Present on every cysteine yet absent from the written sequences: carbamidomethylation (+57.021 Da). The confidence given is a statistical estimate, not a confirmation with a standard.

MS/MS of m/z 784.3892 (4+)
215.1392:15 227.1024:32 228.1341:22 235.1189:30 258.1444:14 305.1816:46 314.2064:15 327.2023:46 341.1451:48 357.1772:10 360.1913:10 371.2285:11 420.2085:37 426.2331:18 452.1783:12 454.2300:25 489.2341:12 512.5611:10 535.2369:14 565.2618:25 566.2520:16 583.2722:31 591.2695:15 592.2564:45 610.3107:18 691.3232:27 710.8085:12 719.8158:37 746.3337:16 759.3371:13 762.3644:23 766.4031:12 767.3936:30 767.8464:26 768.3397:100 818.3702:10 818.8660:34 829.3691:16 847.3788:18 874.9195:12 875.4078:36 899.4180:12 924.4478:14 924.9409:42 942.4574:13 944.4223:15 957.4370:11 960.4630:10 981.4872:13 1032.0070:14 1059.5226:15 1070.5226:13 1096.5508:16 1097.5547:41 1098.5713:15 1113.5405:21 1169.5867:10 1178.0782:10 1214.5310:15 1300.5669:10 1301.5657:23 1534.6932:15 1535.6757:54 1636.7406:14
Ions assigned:
ion	m/z
y15^2	768.3397
y15	1535.6757
int. PEN	341.1451
y3	305.1816
b3	327.2023
y6	592.2564
y18^2	924.9409
y14^2	719.8158
y4	420.2085
y17^2	875.4078
y16^2	818.8660
int. PE	227.1024
int. PENLE	583.2722
int. PH	235.1189
y7	691.3232
int. VQPE	454.2300
y13	1301.5657
y8	762.3644
int. VQ	228.1341
y21^2	1113.5405
int. PENLEY	746.3337
y12	1214.5310
int. TI	215.1392
int. TIV	314.2064
y20^2	1032.0070
y16	1636.7406
y5	535.2369
y15-18^2	759.3371
y19^2	981.4872
y9	899.4180
y14-18^2	710.8085
int. ENL	357.1772
y15^3	512.5611
Leading candidate: VVQPENLEYTIVITPHSGEEHAVGN[Deamidated]DTGK
ID confidence: 98%
Mods: deamidation on N25 | Molecular formula: C136H212N36O49 | Monoisotopic mass: 3133.5204 Da | Intensity explained: 66% | Bond coverage: 18 of 28 | Observed mass: 3133.528 Da | Residues the ladder does not order: V1-Q3, P4-E8, G18-E20, T27-K29

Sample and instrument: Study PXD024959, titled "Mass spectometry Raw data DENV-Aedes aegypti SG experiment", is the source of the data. The study's record names Aedes aegypti and Dengue virus. The sample was digested using trypsin.